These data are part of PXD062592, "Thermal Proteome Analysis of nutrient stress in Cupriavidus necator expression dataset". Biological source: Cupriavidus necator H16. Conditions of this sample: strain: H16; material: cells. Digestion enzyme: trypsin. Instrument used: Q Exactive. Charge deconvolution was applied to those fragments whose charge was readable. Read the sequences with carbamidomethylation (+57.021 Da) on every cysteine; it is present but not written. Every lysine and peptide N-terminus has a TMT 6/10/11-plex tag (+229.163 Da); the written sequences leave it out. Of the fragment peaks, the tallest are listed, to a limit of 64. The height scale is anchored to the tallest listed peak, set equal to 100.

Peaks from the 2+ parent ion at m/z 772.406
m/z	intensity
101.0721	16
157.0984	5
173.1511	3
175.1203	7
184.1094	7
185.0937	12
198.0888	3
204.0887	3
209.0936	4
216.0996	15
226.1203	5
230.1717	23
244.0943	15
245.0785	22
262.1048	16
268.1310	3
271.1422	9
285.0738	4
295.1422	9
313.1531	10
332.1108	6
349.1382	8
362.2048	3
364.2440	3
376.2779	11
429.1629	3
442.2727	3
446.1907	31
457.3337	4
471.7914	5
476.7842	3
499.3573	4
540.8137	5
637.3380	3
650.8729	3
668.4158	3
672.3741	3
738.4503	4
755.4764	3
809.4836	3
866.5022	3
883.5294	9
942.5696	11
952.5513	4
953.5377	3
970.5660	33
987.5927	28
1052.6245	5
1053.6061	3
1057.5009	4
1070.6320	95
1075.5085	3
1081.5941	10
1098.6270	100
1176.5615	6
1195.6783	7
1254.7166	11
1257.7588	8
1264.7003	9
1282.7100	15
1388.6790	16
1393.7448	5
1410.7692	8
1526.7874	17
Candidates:
1) LRGQAAGSQPSQD	99%
Mods: only the fixed ones
Matched intensity: 78%
Cleavages seen: 8 of 12
Protein: UDP-3-O-acylglucosamine N-acyltransferase (lpxD, Q0KA26)
Residues: 351-363
Protein's organism: Cupriavidus necator
Identified fragments:
Q immonium: 101.0721
int. PS-28: 157.0984
int. PS: 185.0937
int. SQ-18: 198.0888
int. SQ: 216.0996
int. QP: 226.1203
whole tag: 230.1717
y(2)-18: 244.0943
y(2)-17: 245.0785
y(2): 262.1048
int. QAA: 271.1422
int. SQP-18: 295.1422
int. SQP: 313.1531
y(3)-17: 332.1108
y(3): 349.1382
y(4)-17: 429.1629
b(7)(2+): 442.2727
y(4): 446.1907
b(8)-18(2+): 476.7842
b(2): 499.3573
b(9)-18(2+): 540.8137
b(5)-17: 738.4503
b(5): 755.4764
b(6)-17: 809.4836
b(7)-17: 866.5022
b(7): 883.5294
a(8): 942.5696
b(8)-18: 952.5513
b(8)-17: 953.5377
b(8): 970.5660
a(9): 1070.6320
b(9)-17: 1081.5941
b(9): 1098.6270
b(10): 1195.6783
a(11): 1254.7166
b(11)-18: 1264.7003
b(11): 1282.7100
b(12)-17: 1393.7448
b(12): 1410.7692